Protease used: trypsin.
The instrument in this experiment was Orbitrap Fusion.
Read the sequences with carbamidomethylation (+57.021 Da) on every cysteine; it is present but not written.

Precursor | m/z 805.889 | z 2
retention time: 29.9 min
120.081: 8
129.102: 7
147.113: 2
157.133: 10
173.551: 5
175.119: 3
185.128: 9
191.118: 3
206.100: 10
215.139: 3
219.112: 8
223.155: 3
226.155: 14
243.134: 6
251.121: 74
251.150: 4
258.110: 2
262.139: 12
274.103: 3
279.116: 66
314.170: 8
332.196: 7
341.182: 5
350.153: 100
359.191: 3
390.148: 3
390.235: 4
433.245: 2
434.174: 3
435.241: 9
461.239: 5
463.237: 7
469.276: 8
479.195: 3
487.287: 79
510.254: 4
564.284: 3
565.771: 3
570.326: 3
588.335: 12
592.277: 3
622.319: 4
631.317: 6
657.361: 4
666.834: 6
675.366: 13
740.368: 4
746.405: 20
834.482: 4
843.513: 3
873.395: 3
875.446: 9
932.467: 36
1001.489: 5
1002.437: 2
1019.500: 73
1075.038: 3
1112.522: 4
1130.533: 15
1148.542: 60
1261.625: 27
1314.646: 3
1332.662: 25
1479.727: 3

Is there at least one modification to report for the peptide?
No.

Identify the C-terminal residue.
Lysine [K].

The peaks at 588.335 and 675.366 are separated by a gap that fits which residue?
They sit 87.031 apart, and that matches serine (S) (residue mass 87.032).

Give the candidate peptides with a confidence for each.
{"MFALESGEASTPKDK": 0.99}

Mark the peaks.
y1 = 147.11 | y2 = 262.14 | y3 = 390.24 | y4 = 487.29 | y5 = 588.34 | y6 = 675.37 | y7 = 746.41 | y8 = 875.45 | y9 = 932.47 | y10 = 1019.50 | y10++ = 510.25 | y11 = 1148.54 | y12 = 1261.63 | y12++ = 631.32 | y13 = 1332.66 | y13++ = 666.83 | y14 = 1479.73 | y14++ = 740.37 | b2 = 279.12 | b3 = 350.15 | b4 = 463.24 | b5 = 592.28 | y1-H2O = 129.10 | y4-H2O = 469.28 | y5-H2O = 570.33 | y6-H2O = 657.36 | y10-H2O = 1001.49 | y11-H2O = 1130.53 | y11-H2O++ = 565.77 | y13-H2O = 1314.65 | a2 = 251.12 | a4 = 435.24 | a5 = 564.28 | internal AL-CO = 157.13 | internal AL = 185.13 | internal FA-CO = 191.12 | internal LE-CO = 215.14 | internal FA = 219.11 | internal PK = 226.16 | internal LE = 243.13 | internal GEA = 258.11 | internal ESG = 274.10 | internal ALE = 314.17 | internal FAL = 332.20 | internal PKD = 341.18 | internal FALE = 461.24 | F immonium = 120.08

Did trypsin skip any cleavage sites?
Missed sites: 1, after K13.

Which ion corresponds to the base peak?
m/z 350.153 is due to b3, that is, the first 3 residues (MFA), charge 1+.

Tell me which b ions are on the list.
b2, b3, b4 and b5.

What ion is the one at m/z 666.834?
The signal at m/z 666.834 corresponds to y13++, namely the last 13 residues (ALESGEASTPKDK), charge 2+.